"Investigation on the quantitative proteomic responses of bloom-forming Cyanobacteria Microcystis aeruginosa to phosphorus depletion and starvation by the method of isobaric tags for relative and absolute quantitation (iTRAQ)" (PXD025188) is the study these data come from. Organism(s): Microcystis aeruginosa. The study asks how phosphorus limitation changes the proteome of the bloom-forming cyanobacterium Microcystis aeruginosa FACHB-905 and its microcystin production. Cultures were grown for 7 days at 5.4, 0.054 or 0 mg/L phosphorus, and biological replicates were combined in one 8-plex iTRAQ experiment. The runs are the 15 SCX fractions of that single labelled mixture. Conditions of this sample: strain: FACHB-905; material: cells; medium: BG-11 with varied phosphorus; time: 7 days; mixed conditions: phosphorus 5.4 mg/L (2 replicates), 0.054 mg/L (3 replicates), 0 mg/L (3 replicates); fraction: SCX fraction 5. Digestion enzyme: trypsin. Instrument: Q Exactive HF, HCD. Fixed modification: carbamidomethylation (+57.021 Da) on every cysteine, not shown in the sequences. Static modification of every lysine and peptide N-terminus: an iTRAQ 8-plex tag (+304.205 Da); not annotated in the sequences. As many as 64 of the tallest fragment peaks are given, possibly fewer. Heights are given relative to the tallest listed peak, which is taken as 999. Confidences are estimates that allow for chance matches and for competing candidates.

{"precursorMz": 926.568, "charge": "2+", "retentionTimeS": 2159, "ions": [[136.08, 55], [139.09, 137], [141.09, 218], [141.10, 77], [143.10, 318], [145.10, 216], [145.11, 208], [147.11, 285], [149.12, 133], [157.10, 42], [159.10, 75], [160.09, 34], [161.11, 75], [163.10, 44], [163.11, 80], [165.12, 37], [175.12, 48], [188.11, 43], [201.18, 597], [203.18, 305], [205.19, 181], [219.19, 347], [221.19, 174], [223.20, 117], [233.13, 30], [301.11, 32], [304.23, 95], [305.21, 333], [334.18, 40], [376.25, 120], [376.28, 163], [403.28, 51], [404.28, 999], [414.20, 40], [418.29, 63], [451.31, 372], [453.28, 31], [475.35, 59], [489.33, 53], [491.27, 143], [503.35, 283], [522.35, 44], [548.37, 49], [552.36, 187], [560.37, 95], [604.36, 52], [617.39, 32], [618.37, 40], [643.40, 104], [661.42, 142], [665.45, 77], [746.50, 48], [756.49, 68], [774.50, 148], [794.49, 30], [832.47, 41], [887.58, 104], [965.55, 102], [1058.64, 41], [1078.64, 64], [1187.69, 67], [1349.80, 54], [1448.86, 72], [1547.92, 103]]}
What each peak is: internal-GNE (301.11), a1+ (376.28), b1+ (404.28), internal-LGNE (414.20), y1+ (451.31), a2+ (475.35), b2+ (503.35), y2+ (552.36), b3+ (560.37), b4-H2O+ (643.40), b4+ (661.42), y3+ (665.45), a5+ (746.50), b5-H2O+ (756.49), b5+ (774.50), y4+ (794.49), b6+ (887.58), y6+ (965.55), b8+ (1058.64), y7+ (1078.64), b9+ (1187.69), y10+ (1349.80), y11+ (1448.86)
Interpretation: VVGTILGNEITK
How sure: 99%
Modifications: only the fixed ones
Molecular formula: C69[13C]14H146N20[15N]2O24
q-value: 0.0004
Protein: NADH-dependent glutamate synthase large subunit (gltB, B0JQB9)
Residues: 1267-1278
Taxon: Microcystis aeruginosa